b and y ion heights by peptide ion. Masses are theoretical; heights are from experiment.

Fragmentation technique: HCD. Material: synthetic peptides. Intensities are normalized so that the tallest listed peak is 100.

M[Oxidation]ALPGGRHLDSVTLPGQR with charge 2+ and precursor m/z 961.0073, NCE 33
175.119	42	y1
219.080	8	b2
332.164	6	b3
457.252	32	y4
570.336	5	y5
671.383	8	y6
718.392	8	y13++
770.452	9	y7
795.429	26	y15++
851.971	7	y16++
857.484	100	y8
873.951	5	b17++
887.490	34	y17++
972.511	13	y9
1064.531	26	b10
1085.595	6	y10
1222.654	22	y11
1464.763	6	b14

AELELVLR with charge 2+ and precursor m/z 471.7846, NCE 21
175.119	6	y1
201.087	71	b2
288.203	15	y2
314.171	19	b3
371.745	36	y6++
387.271	23	y3
436.266	4	y7++
443.214	11	b4
500.355	46	y4
556.298	5	b5
629.398	56	y5
655.366	3	b6
742.482	100	y6
768.450	2	b7
871.525	2	y7

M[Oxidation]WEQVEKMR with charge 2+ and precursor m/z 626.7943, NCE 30
175.119	51	y1
306.159	12	y2
334.122	23	b2
463.165	20	b3
553.277	16	y8++
563.297	63	y4
662.365	40	y5
790.424	72	y6
919.467	100	y7
1105.546	17	y8